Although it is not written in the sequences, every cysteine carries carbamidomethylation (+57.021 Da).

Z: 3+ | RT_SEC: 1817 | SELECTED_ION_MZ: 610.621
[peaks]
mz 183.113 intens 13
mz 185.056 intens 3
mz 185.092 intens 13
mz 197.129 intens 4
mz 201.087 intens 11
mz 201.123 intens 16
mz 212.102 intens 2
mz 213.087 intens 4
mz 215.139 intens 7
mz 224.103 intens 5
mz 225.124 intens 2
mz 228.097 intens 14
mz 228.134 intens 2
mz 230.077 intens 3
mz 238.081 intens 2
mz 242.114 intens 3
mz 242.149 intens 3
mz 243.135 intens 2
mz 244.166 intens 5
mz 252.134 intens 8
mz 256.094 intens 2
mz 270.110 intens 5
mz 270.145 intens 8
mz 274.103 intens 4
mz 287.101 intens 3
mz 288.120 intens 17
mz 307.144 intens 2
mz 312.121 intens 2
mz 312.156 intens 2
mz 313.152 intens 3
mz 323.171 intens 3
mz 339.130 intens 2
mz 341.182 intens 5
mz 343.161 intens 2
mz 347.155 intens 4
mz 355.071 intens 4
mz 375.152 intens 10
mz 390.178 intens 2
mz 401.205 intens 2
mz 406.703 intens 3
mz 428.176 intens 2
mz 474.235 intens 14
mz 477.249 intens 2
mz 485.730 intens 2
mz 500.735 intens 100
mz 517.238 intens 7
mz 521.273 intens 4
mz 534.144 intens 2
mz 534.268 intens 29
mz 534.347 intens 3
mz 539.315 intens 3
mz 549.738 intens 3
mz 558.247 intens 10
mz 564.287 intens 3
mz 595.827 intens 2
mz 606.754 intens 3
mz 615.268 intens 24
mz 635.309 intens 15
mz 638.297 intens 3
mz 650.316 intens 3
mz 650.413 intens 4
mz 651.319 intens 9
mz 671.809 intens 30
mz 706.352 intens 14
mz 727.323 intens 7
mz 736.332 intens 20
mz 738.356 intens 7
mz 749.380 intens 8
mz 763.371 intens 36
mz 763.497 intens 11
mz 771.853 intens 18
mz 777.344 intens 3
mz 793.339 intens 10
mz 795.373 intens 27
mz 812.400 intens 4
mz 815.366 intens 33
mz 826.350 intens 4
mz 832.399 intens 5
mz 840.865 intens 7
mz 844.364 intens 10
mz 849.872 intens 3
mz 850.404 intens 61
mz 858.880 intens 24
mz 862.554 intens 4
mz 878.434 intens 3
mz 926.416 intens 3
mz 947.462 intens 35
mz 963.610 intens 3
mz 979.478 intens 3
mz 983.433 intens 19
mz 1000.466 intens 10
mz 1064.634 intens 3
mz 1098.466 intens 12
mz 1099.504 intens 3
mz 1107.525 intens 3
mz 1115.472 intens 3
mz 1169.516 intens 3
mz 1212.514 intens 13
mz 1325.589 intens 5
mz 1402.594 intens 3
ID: LSSAELNDGMGSSSYRR (prob. 0.99)
Modifications: none
Chemical formula: C73H120N24O29S
Monoisotopic mass: 1828.8374 Da
Bond coverage: 9 of 16
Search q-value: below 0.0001
Source protein: CCDC81 HU domain-containing protein (LMXM_36_5110, E9ATU5)
Protein positions: 245-261
Protein's organism: Leishmania mexicana
Precursor neutral mass: 1828.841 Da
Stretches of unproven order: G9-M10, G11-R17
Annotation: 183.113 b(2)-H2O | 201.087 internal AE | 201.123 b(2) | 215.139 internal EL-CO | 225.124 internal EL-H2O | 228.134 internal LN | 230.077 internal ND | 243.135 internal EL | 270.110 internal SAE-H2O | 270.145 b(3)-H2O | 288.120 internal SAE | 341.182 b(4)-H2O | 343.161 internal LND | 375.152 internal SSAE | 401.205 internal SAEL | 406.703 y(7)²⁺ | 500.735 y(9)²⁺ | 549.738 y(10)-NH3²⁺ | 558.247 y(10)²⁺ | 564.287 y(4)-NH3 | 606.754 y(11)-NH3²⁺ | 615.268 y(11)²⁺ | 651.319 y(5)-NH3 | 671.809 y(12)²⁺ | 727.323 y(13)-H2O²⁺ | 736.332 y(13)²⁺ | 738.356 y(6)-NH3 | 771.853 y(14)²⁺ | 795.373 y(7)-NH3 | 812.400 y(7) | 815.366 y(15)²⁺ | 849.872 y(16)-H2O²⁺ | 858.880 y(16)²⁺ | 926.416 y(8)-NH3 | 983.433 y(9)-NH3 | 1000.466 y(9) | 1098.466 y(10)-NH3 | 1212.514 y(11)-NH3 | 1325.589 y(12)-NH3
Probable co-eluting peptide: SADPSGATPFDR, 2+, precursor 610.78. Ions: 274.103 b(3) | 534.268 y(4) | 635.309 y(5) | 706.352 y(6) | 763.371 y(7) | 850.404 y(8) | 947.462 y(9)

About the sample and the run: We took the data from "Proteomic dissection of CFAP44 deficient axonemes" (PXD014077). Sample source (organism): Leishmania mexicana MHOM/GT/2001/U1103. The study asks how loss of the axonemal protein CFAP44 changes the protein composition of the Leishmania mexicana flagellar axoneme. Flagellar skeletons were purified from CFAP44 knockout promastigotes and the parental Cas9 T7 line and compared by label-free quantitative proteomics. Enzymatic digestion was performed using trypsin. Run on Q Exactive, fragmented with HCD.